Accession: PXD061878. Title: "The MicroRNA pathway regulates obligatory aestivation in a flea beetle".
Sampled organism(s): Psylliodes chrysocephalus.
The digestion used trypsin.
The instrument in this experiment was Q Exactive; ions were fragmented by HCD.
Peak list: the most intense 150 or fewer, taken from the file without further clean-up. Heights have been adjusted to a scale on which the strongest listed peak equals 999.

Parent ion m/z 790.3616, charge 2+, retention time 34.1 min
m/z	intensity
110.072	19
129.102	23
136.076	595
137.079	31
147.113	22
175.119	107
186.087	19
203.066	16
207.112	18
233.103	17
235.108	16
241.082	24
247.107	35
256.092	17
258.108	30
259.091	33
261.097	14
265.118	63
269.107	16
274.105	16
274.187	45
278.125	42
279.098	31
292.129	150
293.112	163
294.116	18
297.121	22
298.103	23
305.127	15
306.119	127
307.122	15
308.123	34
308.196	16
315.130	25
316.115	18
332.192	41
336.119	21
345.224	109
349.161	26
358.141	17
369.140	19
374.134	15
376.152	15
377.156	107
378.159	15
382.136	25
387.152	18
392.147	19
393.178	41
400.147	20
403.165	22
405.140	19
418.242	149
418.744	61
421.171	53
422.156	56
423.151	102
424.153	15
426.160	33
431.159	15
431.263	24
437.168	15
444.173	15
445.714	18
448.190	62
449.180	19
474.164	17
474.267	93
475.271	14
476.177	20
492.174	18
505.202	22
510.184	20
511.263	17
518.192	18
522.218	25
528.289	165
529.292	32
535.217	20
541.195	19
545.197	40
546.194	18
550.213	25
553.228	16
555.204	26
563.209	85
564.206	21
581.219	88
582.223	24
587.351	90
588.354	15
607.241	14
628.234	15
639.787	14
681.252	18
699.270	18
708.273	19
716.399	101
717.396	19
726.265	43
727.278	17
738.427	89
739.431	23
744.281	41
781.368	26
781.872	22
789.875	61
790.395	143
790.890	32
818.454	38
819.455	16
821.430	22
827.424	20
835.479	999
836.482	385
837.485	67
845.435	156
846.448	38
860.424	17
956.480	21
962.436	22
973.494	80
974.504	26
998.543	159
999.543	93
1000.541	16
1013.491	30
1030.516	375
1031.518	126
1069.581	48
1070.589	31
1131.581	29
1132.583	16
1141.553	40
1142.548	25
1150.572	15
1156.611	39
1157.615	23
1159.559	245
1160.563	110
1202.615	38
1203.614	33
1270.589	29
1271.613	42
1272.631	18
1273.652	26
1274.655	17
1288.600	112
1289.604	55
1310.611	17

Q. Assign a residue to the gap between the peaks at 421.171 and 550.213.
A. Delta = 129.042; match: glutamate (E) (residue mass 129.043).

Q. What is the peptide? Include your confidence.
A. GAYEEGQEQ(+0.98)LEAVR
Confidence: confident, 99%
Other candidates: n/a

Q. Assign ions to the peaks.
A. imm. Y at 136.08 | imm. Y isotope at 137.08 | y1 at 175.12 | y2 at 274.19 | b3 at 292.13 | internal-EGQ-H2O at 297.12 | internal-EEG-H2O at 298.10 | internal-EGQ at 315.13 | internal-EEG at 316.12 | y3 at 345.22 | internal-QEQ(+0.98)-H2O at 369.14 | internal-QEQ(+0.98) at 387.15 | a4 at 393.18 | b4-H2O at 403.17 | b4 at 421.17 | internal-YEE at 422.16 | internal-EEGQ at 444.17 | y4 at 474.27 | y4 isotope at 475.27 | a5 at 522.22 | b5 at 550.21 | y5 at 587.35 | y5 isotope at 588.35 | b6 at 607.24 | y6 at 716.40 | y6 isotope at 717.40 | y7-H2O at 827.42 | y7 at 845.44 | y8 at 973.49 | y8 isotope at 974.50 | y9-NH3 at 1013.49 | y9 at 1030.52 | y9 isotope at 1031.52 | y10-H2O at 1141.55 | y10-H2O isotope at 1142.55 | y10 at 1159.56 | y10 isotope at 1160.56 | y11-H2O at 1270.59 | y11 at 1288.60 | y11 isotope at 1289.60